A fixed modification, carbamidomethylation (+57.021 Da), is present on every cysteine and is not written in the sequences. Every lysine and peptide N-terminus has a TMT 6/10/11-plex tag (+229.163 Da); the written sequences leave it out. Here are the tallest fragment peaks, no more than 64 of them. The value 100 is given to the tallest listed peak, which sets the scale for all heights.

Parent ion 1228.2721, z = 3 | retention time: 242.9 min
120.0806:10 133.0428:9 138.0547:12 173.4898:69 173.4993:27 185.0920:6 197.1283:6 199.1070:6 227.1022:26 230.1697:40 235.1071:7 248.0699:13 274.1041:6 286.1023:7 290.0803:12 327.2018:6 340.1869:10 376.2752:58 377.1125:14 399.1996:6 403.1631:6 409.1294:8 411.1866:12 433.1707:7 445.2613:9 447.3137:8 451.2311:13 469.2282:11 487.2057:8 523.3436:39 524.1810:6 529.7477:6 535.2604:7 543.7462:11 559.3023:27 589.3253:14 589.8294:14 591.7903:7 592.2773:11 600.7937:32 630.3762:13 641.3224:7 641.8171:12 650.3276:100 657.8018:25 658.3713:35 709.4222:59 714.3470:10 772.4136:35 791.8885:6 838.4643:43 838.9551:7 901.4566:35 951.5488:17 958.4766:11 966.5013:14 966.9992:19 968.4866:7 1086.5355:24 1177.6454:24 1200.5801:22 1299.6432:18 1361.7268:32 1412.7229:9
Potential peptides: {"SQNVNEGQNVLFSCEISGEPSPEIEWFK": "near certain"}
Mods: only the fixed ones
Error: -2.2 ppm
Explained intensity: 63%
Backbone bonds with an ion: 17 of 27
Observed mass: 3681.794 Da
Peak labels: 376.2752 is y1, 523.3436 is y2, 709.4222 is y3, 838.4643 is y4, 951.5488 is y5, 1177.6454 is y7, 589.3253 is y7²⁺, 1361.7268 is y9, 445.2613 is b2, 559.3023 is b3, 658.3713 is b4, 772.4136 is b5, 901.4566 is b6, 958.4766 is b7, 1086.5355 is b8, 1200.5801 is b9, 1299.6432 is b10, 1412.7229 is b11, 630.3762 is a4, 185.0920 is int PS, 199.1070 is int EP-CO, 227.1022 is int EP, 235.1071 is int FS, 248.0699 is int SC, 274.1041 is int SGE, 290.0803 is int CE, 327.2018 is int NVL, 340.1869 is int PEI, 377.1125 is int SCE, 399.1996 is int GQNV, 403.1631 is int CEI, 411.1866 is int EPSP, 469.2282 is int PEIE, 524.1810 is int FSCE, 120.0806 is imm. F, 133.0428 is imm. C(cam), 230.1697 is intact tag, 589.8294 is y7²⁺+i

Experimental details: The sample comes from Sus scrofa domesticus. Sample details: strain: Large White; material: myocardial tissue. Proteins were digested with trypsin. Which instrument and fragmentation? Orbitrap Fusion and HCD.